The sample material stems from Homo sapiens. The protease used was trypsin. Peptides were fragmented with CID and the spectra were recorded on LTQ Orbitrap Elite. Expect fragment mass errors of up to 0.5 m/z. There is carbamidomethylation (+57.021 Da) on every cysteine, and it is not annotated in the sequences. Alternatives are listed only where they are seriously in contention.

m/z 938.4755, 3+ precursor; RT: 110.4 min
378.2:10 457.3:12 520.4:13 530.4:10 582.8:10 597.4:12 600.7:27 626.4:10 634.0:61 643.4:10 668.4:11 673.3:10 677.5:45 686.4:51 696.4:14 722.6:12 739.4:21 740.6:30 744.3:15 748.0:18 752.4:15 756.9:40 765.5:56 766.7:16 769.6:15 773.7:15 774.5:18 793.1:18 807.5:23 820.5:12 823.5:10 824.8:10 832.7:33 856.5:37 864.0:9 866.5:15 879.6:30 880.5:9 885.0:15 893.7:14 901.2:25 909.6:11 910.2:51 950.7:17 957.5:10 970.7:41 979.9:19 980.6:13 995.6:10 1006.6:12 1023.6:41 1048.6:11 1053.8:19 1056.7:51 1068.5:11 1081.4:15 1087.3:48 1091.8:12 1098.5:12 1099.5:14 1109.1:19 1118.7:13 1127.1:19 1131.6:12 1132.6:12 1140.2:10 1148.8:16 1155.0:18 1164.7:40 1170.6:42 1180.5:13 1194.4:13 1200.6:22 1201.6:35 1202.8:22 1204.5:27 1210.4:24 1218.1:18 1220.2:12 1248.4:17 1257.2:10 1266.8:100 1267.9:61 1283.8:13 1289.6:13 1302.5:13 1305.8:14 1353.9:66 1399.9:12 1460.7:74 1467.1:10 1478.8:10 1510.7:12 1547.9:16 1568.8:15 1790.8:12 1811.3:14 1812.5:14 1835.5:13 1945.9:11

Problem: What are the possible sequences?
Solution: {"LADSKNDNDNIFLSPLSISTAFAMTK": 0.99}

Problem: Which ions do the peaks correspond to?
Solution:
- 597.4: y5
- 668.4: y6
- 769.6: y7
- 856.5: y8
- 1056.7: y10
- 1266.8: y12
- 634.0: y12 2+
- 1353.9: y13
- 677.5: y13 2+
- 1467.1: y14
- 807.5: y15 2+
- 864.0: y16 2+
- 901.2: y25 3+
- 744.3: b7
- 1087.3: b10
- 1200.6: b11
- 1460.7: b13
- 1547.9: b14
- 774.5: b14 2+
- 879.6: b16 2+
- 979.9: b18 2+
- 1109.1: b21 2+
- 1218.1: b23 2+
- 1283.8: b24 2+
- 752.4: y7-NH3
- 765.5: b14-H2O 2+
- 970.7: b18-H2O 2+
- 1267.9: y12 13C